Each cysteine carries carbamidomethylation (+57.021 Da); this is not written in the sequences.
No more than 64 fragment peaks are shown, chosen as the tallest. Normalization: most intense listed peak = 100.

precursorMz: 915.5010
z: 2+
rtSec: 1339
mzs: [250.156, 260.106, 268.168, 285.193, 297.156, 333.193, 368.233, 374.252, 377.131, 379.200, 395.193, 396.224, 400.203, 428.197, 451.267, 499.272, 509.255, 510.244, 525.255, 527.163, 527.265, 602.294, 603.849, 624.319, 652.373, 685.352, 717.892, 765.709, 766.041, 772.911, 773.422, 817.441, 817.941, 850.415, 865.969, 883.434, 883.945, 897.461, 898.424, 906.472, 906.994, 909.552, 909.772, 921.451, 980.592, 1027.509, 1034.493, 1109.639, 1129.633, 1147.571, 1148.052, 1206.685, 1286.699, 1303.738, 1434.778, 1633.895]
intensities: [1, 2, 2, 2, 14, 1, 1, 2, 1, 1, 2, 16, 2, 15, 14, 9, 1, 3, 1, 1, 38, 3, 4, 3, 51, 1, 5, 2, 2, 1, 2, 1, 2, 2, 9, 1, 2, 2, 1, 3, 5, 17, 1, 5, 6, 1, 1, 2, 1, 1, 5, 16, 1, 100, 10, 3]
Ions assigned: b3-H2O at 250.156 | QM internal at 260.106 | b3 at 268.168 | PAQ internal at 297.156 | y3 at 374.252 | b4-NH3 at 379.200 | PPEA internal at 395.193 | b4 at 396.224 | PAQM internal at 428.197 | a5 at 499.272 | b5-H2O at 509.255 | b5-NH3 at 510.244 | b5 at 527.265 | y11++ at 603.849 | b6 at 624.319 | y12++ at 652.373 | y13++ at 717.892 | y14-H2O++ at 772.911 | y15++ at 817.441 | y15++ isotope at 817.941 | b8 at 850.415 | y16++ at 865.969 | prec-NH3++ at 906.994 | y8 at 909.552 | b9 at 921.451 | y9 at 980.592 | y10 at 1109.639 | y11 at 1206.685 | y12 at 1303.738 | y13 at 1434.778
First choice: VPAQMPPEAPPELVAKR (prob. 0.99)
Formula: C82H136N22O23S | Error: +0.3 ppm | Share of listed intensity explained: 86% | Bond coverage: 10 of 16 | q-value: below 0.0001 | Protein's organism: Myxococcus xanthus

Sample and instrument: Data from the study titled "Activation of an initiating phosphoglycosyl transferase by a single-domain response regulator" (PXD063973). The sample was prepared from Myxococcus xanthus DK 1622. Experimental condition: strain: DK1622 background; material: cells. Digestion enzyme: trypsin. Spectra were acquired by HCD fragmentation; the instrument was Orbitrap Exploris 480.